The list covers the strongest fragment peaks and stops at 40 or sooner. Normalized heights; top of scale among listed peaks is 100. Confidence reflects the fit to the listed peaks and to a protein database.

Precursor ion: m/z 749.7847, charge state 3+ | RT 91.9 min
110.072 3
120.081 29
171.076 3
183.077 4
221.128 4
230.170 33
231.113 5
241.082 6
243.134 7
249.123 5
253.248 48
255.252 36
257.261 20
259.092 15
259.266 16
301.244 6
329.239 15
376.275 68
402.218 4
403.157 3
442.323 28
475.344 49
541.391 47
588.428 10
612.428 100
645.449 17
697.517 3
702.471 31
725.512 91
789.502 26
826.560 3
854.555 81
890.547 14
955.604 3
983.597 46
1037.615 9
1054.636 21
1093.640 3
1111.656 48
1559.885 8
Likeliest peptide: (+229.16)-VLVALEEAGVFTSGGLVK(+229.16)
Probability correct: 0.99
Chemical formula: C98[13C]8H177N21[15N]2O29
Monoisotopic mass: 2246.3292 Da
Error: +1.4 ppm
Order taken from the database: none
Ions assigned: 120.081 F immonium | 221.128 internal FT-CO | 230.170 tag ion | 231.113 internal FT-H2O | 241.082 internal EE-H2O | 243.134 internal LE | 249.123 internal FT | 259.092 internal EE | 301.244 a1+ | 329.239 b1+ | 376.275 y1+ | 442.323 b2+ | 475.344 y2+ | 541.391 b3+ | 588.428 y3+ | 612.428 b4+ | 645.449 y4+ | 697.517 a5+ | 702.471 y5+ | 725.512 b5+ | 789.502 y6+ | 826.560 a6+ | 854.555 b6+ | 890.547 y7+ | 955.604 a7+ | 983.597 b7+ | 1037.615 y8+ | 1054.636 b8+ | 1093.640 b9-H2O+ | 1111.656 b9+

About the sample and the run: Derived from Lathyrus oleraceus subsp. oleraceus. Conditions of this sample: material: seed protein isolate. Proteins were subjected to digestion with trypsin. Measurements were performed with Q Exactive as the instrument.